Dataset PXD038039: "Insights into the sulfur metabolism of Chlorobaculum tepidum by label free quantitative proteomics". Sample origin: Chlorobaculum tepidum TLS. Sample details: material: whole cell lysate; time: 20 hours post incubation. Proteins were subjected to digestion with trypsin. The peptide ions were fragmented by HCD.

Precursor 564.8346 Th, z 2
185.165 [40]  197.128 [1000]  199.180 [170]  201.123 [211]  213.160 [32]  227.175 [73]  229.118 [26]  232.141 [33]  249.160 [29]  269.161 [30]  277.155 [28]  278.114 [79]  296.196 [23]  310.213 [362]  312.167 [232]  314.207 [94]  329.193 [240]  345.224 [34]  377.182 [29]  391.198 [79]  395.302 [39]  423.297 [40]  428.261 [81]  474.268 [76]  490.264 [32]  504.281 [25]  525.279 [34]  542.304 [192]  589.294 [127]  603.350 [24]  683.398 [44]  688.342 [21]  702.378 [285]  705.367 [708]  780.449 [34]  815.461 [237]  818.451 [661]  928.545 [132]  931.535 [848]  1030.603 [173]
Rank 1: SLLLLDEIGR
Probability: 0.99
Lower-ranked matches: n/a
Modified residues: none
Calculated monoisotopic mass: 1127.6550 Da
Precursor error: -0.3 ppm
Share of listed intensity explained: 19%
Bonds covered: 7 of 9
Source protein: DNA mismatch repair protein MutS (mutS, Q8KCC0)
Protein positions: 704-713
Protein's organism: Chlorobaculum tepidum
Order taken from the database: S1-L2, G9-R10
Peak assignments:
mz,ion
232.141,y(2)
345.224,y(3)
474.268,y(4)
589.294,y(5)
702.378,y(6)
815.461,y(7)
928.545,y(8)
201.123,b(2)
314.207,b(3)
296.196,b(3)-H2O